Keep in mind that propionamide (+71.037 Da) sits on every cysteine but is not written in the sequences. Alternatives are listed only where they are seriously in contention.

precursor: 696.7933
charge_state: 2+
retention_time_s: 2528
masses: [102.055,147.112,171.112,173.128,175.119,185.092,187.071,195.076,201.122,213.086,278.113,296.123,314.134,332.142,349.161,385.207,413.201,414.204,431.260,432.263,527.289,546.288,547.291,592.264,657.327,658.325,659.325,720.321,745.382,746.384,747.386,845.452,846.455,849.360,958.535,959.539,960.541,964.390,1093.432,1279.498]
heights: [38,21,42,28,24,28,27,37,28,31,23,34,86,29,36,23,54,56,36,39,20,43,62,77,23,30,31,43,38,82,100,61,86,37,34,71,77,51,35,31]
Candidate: LGEEDEQGWCR - firm
Modified residues: only the fixed ones; Theoretical neutral mass: 1391.5776 Da; Precursor mass error: -4.0 ppm; Explained intensity: 24%; Source protein: Protein kinase C and casein kinase substrate in neurons protein 1 (PACSIN1, Q9BY11); Position in protein: 415-425; Protein's organism: Homo sapiens; Neutral mass: 1391.572 Da
Interpreted peaks: y1 +R 175.119; y2 +C 349.161; y4 +GW 592.264; y5 +Q 720.321; y6 +E 849.360; y7 +D 964.390; y8 +E 1093.432; y10 +GE 1279.498; b2 +LG 171.112; immonium E 102.055

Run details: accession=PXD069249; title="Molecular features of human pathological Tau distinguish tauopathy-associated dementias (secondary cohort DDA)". The sample was prepared from Homo sapiens. Protease: trypsin. The instrument in this experiment was Q Exactive HF; ions were fragmented by HCD.